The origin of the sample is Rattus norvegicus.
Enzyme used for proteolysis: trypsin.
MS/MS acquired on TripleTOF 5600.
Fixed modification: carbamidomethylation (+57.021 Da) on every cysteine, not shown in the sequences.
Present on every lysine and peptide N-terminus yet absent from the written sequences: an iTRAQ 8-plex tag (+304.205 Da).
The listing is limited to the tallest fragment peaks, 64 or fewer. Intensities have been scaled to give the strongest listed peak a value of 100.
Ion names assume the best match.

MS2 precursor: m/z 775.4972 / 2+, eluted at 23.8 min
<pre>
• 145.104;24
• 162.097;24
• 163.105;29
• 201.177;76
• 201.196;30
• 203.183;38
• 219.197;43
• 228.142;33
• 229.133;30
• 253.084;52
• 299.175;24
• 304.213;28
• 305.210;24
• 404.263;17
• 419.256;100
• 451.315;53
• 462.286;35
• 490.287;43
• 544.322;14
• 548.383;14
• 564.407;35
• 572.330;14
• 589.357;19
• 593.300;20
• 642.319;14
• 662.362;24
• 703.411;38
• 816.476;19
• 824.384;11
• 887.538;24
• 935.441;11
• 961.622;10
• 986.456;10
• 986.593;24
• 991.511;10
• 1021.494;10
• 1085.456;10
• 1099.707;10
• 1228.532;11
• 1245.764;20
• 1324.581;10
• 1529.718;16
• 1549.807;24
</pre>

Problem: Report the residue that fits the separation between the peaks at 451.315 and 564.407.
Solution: The spacing comes out at 113.092. That corresponds to leucine or isoleucine (L/I), residue mass 113.084.

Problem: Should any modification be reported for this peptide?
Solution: The answer is no.

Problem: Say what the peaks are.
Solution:
451.315	y1 +K
564.407	y2 +L
961.622	y6
419.256	b1 +N
490.287	b2 +A
589.357	b3 +V
703.411	b4 +N
816.476	b5 +L
887.538	b6 +A
986.593	b7 +V
572.330	b3-NH3
305.210	intact tag

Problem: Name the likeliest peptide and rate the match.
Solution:
  NAVNLAVLK 0.99

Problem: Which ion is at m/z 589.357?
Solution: The peak at m/z 589.357 belongs to b3, i.e. the first 3 residues (NAV), charge 1+.